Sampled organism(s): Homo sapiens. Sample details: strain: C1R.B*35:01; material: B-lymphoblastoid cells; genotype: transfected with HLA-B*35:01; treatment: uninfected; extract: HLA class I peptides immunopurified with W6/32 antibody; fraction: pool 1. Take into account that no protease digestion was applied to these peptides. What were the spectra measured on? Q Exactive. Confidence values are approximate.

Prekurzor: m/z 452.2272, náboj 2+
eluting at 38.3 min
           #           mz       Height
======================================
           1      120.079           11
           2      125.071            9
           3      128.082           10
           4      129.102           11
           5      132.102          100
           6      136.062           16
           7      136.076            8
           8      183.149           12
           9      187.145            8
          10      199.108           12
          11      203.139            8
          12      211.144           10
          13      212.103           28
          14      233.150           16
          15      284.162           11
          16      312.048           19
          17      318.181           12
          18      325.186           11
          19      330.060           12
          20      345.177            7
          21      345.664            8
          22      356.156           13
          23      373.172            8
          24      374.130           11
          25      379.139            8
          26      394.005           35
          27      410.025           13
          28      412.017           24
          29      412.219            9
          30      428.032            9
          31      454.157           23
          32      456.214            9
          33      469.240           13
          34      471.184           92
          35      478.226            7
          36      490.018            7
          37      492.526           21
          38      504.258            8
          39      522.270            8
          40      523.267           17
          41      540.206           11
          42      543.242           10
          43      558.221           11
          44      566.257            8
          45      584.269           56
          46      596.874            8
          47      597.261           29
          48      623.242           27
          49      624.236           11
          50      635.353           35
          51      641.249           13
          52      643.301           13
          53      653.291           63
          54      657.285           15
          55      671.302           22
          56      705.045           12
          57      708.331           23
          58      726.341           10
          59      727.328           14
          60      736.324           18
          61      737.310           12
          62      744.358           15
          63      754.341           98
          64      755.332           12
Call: LPNSGDSTL (confidence 98%)
Modified residues: none; Elemental formula: C37H62N10O16; Precursor error: +5.9 ppm; Cleavages seen: 7 of 8; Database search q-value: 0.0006; Source protein: DDB1- and CUL4-associated factor 8 (DCAF8, Q5TAQ9); Position in protein: 245-253; Organism: Homo sapiens; Observed mass: 902.440 Da; Order not fixed by the main ion series: L1-P2
Fragment assignments: [(132.102, "y1"), (233.150, "y2"), (211.144, "b2"), (325.186, "b3"), (412.219, "b4"), (469.240, "b5"), (584.269, "b6"), (671.302, "b7"), (566.257, "b6-H2O"), (653.291, "b7-H2O"), (754.341, "b8-H2O"), (183.149, "a2"), (643.301, "a7"), (356.156, "internal-PNSG"), (374.130, "internal-NSGD"), (471.184, "internal-PNSGD")]